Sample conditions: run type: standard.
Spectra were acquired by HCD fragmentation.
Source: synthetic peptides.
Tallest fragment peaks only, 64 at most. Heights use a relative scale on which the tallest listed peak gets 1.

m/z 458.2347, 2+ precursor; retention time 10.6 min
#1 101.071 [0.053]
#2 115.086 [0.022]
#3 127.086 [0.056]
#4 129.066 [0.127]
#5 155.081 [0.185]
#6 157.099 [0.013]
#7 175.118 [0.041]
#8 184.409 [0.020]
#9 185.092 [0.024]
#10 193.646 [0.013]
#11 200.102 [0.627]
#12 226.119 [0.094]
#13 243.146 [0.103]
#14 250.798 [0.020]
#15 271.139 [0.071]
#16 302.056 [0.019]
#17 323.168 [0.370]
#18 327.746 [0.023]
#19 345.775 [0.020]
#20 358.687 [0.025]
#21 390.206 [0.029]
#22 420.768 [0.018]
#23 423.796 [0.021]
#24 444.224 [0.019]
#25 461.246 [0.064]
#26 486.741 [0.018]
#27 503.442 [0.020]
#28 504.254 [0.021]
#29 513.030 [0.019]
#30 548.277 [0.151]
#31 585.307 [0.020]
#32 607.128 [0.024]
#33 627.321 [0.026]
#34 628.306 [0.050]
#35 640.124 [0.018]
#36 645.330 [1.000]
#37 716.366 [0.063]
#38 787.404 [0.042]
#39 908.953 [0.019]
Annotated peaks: 175.118 [y1 +R]; 390.206 [y3 +SQ]; 461.246 [y4 +A]; 548.277 [y5 +S]; 645.330 [y6 +P]; 323.168 [y6++]; 716.366 [y7 +A]; 358.687 [y7++]; 787.404 [y8 +A]; 129.066 [b2 +GA]; 200.102 [b3 +A]; 271.139 [b4 +A]; 627.321 [y6-H2O]; 628.306 [y6-NH3]; 101.071 [a2]; 243.146 [a4]; 185.092 [internal PS]
Assignment: GAAAPSASQR
Assignment confidence: 0.99
Mass error: -2.3 ppm
Cleavages seen: 7 of 9
Order not fixed by the main ion series: G1-A2, S8-Q9